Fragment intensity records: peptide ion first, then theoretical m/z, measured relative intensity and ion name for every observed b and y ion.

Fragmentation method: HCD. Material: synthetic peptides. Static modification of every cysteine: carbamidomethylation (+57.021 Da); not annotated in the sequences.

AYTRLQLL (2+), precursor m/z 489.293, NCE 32
(132.102) 730 = y1
(235.108) 160 = b2
(245.186) 230 = y2
(367.203) 80 = b6(2+)
(492.257) 160 = b4
(605.341) 140 = b5
(642.430) 100 = y5
(733.399) 990 = b6
(743.477) 1000 = y6
(846.483) 330 = b7
(906.541) 140 = y7

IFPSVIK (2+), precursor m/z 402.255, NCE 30
(147.113) 90 = y1
(260.197) 180 = y2
(261.160) 120 = b2
(272.179) 210 = y5(2+)
(345.713) 10 = y6(2+)
(359.265) 80 = y3
(446.297) 120 = y4
(543.350) 1000 = y5
(690.419) 140 = y6

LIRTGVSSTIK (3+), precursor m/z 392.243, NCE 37
(147.113) 1000 = y1
(227.175) 40 = b2
(260.197) 450 = y2
(361.245) 180 = y3
(383.277) 170 = b3
(448.277) 210 = y4
(474.777) 90 = y9(2+)
(484.324) 50 = b4
(531.319) 130 = y10(2+)
(535.309) 370 = y5
(541.346) 850 = b5
(634.377) 20 = y6
(640.414) 120 = b6
(691.398) 20 = y7
(727.446) 30 = b7
(792.446) 40 = y8
(915.526) 50 = b9

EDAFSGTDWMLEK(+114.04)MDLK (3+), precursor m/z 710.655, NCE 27
(147.113) 200 = y1
(245.077) 220 = b2
(260.197) 270 = y2
(316.114) 200 = b3
(375.224) 100 = y3
(495.768) 90 = y7(2+)
(506.264) 170 = y4
(654.328) 140 = y9(2+)
(748.402) 270 = y5
(762.365) 110 = y11(2+)
(790.876) 440 = y12(2+)
(823.310) 40 = b8
(834.392) 1000 = y13(2+)
(877.445) 460 = y6
(907.926) 330 = y14(2+)
(943.445) 190 = y15(2+)
(990.529) 550 = y7
(1121.569) 340 = y8
(1307.649) 110 = y9
(1422.676) 30 = y10

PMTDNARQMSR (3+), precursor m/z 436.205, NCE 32
(175.119) 90 = y1
(229.101) 40 = b2
(262.151) 20 = y2
(374.698) 20 = y6(2+)
(393.191) 30 = y3
(431.719) 380 = y7(2+)
(489.233) 90 = y8(2+)
(521.250) 50 = y4
(539.757) 720 = y9(2+)
(605.277) 1000 = y10(2+)

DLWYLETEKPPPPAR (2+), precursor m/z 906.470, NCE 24
(175.119) 30 = y1
(343.209) 30 = y3
(415.198) 160 = b3
(440.262) 40 = y4
(537.314) 90 = y5
(578.261) 120 = b4
(617.843) 60 = y11(2+)
(634.367) 1000 = y6
(691.345) 100 = b5
(699.375) 110 = y12(2+)
(762.462) 170 = y7
(792.414) 140 = y13(2+)
(820.388) 120 = b6
(848.956) 80 = y14(2+)
(891.505) 80 = y8
(921.435) 90 = b7
(992.552) 120 = y9
(1050.478) 90 = b8
(1121.595) 150 = y10
(1178.573) 30 = b9
(1234.679) 90 = y11
(1275.626) 40 = b10
(1372.678) 10 = b11
(1397.742) 40 = y12
(1637.821) 20 = b14

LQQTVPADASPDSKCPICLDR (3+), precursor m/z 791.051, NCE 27
(175.119) 30 = y1
(242.150) 220 = b2
(370.208) 60 = b3
(471.256) 40 = b4
(563.261) 10 = y4
(570.325) 50 = b5
(574.781) 20 = y9(2+)
(680.821) 30 = y11(2+)
(724.337) 20 = y12(2+)
(759.856) 60 = y13(2+)
(773.397) 60 = y6
(817.369) 30 = y14(2+)
(852.888) 20 = y15(2+)
(901.414) 1000 = y16(2+)
(933.428) 40 = y7
(950.948) 110 = y17(2+)
(1001.472) 160 = y18(2+)
(1065.501) 200 = y19(2+)
(1148.555) 20 = y9
(1360.635) 50 = y11
(1447.667) 10 = y12

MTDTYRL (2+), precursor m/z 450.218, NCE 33
(233.095) 100 = b2
(288.203) 40 = y2
(348.122) 10 = b3
(451.266) 110 = y3
(552.314) 550 = y4
(667.341) 900 = y5
(768.389) 1000 = y6

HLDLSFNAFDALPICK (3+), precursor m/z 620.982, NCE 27
(147.113) 40 = y1
(251.150) 40 = b2
(259.144) 40 = y4(2+)
(307.143) 200 = y2
(357.184) 20 = b6(2+)
(366.177) 30 = b3
(414.206) 150 = b7(2+)
(420.228) 20 = y3
(449.725) 290 = b8(2+)
(479.261) 80 = b4
(482.252) 40 = y8(2+)
(517.280) 1000 = y4
(523.259) 50 = b9(2+)
(566.293) 250 = b5
(580.772) 40 = b10(2+)
(616.291) 40 = b11(2+)
(630.364) 200 = y5
(701.401) 260 = y6
(713.362) 190 = b6
(816.428) 520 = y7
(827.405) 300 = b7
(898.442) 420 = b8
(963.497) 220 = y8
(1034.534) 50 = y9
(1045.510) 20 = b9
(1148.577) 10 = y10
(1160.537) 40 = b10
(1231.574) 100 = b11
(1344.658) 20 = b12